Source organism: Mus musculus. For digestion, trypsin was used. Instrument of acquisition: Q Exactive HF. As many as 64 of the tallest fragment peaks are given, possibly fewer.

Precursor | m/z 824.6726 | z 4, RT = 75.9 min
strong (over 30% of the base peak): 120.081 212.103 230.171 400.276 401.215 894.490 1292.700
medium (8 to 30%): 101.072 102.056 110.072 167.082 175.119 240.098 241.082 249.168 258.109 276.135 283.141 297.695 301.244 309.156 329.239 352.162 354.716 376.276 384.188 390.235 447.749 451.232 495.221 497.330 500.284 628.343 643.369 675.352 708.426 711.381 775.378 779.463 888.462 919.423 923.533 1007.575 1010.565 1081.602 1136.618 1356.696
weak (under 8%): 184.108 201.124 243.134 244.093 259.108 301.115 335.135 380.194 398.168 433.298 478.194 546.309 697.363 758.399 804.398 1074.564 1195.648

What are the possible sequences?
(tmt)-VAPPNADLEQEFQDGVPNASVIM(ox)QVPER (very strong)

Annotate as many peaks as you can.
b2 400.276 | b7 894.490 | y3 401.215 | int. PN 212.103 | whole tag 230.171 | imm. F 120.081 | y12-CH4SO 1292.700 | int. PPNAD 495.221 | b1 329.239 | y1 175.119 | int. PNA 283.141 | y6-CH4SO 711.381 | b5 708.426 | int. EQ-H2O 240.098 | int. EQ 258.109 | y9-CH4SO 1010.565 | b3 497.330 | b8 1007.575 | b9 1136.618 | imm. E 102.056 | y3-NH3 384.188 | y5 628.343 | y7 888.462 | imm. Q 101.072 | a1 301.244 | b6 779.463 | int. FQ 276.135 | y6 775.378 | y4 500.284 | y12 1356.696 | int. PPN 309.156 | y8-CH4SO 923.533 | y10-CH4SO 1081.602 | int. QD 244.093 | int. NAD 301.115 | int. APPN 380.194 | int. PNAD 398.168 | y11-CH4SO 1195.648 | int. LE 243.134 | int. PN-CO 184.108 | y9 1074.564

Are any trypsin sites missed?
No, none.

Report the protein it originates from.
Mitochondrial fission factor (Mff, Q6PCP5), residues 29 to 56.

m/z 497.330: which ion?
It is b3 at m/z 497.330: the first 3 residues (VAP), charge 1+.

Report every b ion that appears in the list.
b1, b2, b3, b5, b6, b7, b8 and b9.